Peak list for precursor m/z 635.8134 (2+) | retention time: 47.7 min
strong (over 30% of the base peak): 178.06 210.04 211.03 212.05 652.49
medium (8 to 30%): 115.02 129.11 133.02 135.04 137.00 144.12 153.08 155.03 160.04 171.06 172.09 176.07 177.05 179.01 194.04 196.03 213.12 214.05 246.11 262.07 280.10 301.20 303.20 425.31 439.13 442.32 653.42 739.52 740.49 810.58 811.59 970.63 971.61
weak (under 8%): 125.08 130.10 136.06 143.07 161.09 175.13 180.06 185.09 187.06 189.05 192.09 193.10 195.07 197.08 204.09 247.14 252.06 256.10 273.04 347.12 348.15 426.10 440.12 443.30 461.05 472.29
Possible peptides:
* (cam)-GGEC(cam)ASPLPGLR (confidence 0.85)
PTMs: carbamidomethylation on the N-terminus and carbamidomethylation on C4
Calculated monoisotopic mass: 1269.6136 Da
Error: -1.0 ppm
Backbone bonds with an ion: 8 of 11
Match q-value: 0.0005
Neutral mass: 1269.612 Da
Order not fixed by the main ion series: P7-L8, P9-L11
Peak identities: b1 (115.02) | a2 (144.12) | b2 (172.09) | y1 (175.13) | b3 (301.20) | y4-NH3 (425.31) | y4 (442.32) | y6 (652.49) | y6 13C (653.42) | y7 (739.52) | y7 13C (740.49) | y8 (810.58) | y8 13C (811.59) | y9 (970.63) | y9 13C (971.61)

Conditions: The protease used was trypsin. Ion dissociation was performed by HCD. The fragment scans are low resolution (about ±0.5 m/z).